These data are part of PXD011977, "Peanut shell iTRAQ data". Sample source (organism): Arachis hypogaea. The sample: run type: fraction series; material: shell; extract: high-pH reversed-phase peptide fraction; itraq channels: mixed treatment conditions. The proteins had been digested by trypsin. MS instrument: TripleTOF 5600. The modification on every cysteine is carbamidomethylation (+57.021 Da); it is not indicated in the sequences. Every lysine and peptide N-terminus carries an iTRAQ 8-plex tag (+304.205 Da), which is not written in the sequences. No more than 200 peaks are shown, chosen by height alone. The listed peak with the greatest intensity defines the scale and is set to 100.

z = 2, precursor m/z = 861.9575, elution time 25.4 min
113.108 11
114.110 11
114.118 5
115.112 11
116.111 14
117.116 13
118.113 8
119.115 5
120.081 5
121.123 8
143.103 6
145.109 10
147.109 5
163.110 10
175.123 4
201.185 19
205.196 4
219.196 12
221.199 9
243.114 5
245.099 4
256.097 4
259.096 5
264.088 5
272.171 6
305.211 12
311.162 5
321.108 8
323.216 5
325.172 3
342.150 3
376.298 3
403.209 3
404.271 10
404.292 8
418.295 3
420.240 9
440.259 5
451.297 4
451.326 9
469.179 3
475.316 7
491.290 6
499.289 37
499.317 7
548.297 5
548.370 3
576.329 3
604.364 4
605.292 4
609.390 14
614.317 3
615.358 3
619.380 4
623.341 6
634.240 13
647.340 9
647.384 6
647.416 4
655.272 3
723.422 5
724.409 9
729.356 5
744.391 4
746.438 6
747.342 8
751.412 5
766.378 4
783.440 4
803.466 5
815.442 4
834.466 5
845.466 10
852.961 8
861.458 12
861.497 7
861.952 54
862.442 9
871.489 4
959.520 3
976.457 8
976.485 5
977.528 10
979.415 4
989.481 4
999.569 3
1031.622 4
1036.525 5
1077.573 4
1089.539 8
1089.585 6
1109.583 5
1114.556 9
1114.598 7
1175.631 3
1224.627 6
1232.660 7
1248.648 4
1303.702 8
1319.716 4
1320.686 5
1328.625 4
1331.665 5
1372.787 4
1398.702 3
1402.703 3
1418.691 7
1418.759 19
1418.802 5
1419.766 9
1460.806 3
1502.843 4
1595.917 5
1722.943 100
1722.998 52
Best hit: DAGVVLSYDPNLR
Est. probability: 99%
PTMs: only the fixed ones
Neutral mass: 1721.900 Da
Order taken from the database: L6-Y8, P10-L12
Fragment ions: 175.123 y1, 499.289 y4, 614.317 y5, 977.528 y8, 1175.631 y10, 1232.660 y11, 1303.702 y12, 420.240 b1, 491.290 b2, 548.297 b3, 647.384 b4, 746.438 b5, 1109.583 b8, 1224.627 b9, 959.520 y8-H2O, 1418.691 b11-NH3, 619.380 a4, 852.961 p-H2O++, 1722.943 p, 305.211 whole tag, 113.108 tag reporter, 114.110 tag reporter, 114.118 tag reporter, 115.112 tag reporter, 116.111 tag reporter, 117.116 tag reporter, 118.113 tag reporter, 119.115 tag reporter